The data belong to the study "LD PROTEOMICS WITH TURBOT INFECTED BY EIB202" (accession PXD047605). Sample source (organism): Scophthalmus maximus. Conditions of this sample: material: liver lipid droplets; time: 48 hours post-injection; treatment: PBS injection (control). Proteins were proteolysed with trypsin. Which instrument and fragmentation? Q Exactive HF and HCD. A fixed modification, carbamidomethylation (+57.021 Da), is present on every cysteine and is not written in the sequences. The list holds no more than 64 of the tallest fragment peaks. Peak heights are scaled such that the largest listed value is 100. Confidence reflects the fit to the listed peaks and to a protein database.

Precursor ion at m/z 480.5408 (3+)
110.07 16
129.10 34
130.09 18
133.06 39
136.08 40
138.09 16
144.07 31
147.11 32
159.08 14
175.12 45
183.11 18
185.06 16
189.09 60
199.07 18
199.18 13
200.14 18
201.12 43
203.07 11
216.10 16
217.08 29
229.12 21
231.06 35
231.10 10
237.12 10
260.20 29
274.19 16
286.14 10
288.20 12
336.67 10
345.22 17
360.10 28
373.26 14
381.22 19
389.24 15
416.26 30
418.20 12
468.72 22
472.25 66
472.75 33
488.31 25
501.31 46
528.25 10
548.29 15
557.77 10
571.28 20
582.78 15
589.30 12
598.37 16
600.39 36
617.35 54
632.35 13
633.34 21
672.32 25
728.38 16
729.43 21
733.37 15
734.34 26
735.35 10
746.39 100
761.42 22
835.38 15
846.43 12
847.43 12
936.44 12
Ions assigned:
175.12: y1 +R
274.19: y2 +V
571.28: y4 +HC
286.14: y4++
672.32: y5 +T
336.67: y5++
418.20: y6++ +Y
936.44: y7 +T
468.72: y7++
582.78: y9++ +DL
110.07: H immonium
136.08: Y immonium
Suggested sequence: DCDLTYTHCVR, 99%
Mods: only the fixed ones
Chemical formula: C58H90N18O21S2
Calculated monoisotopic mass: 1438.5969 Da
Mass error: +2.5 ppm
Bonds covered: 7 of 10
Precursor neutral mass: 1438.601 Da
Peptide ends: one end was not made by the enzyme
Order taken from the database: D1-C2, D3-L4, H8-C9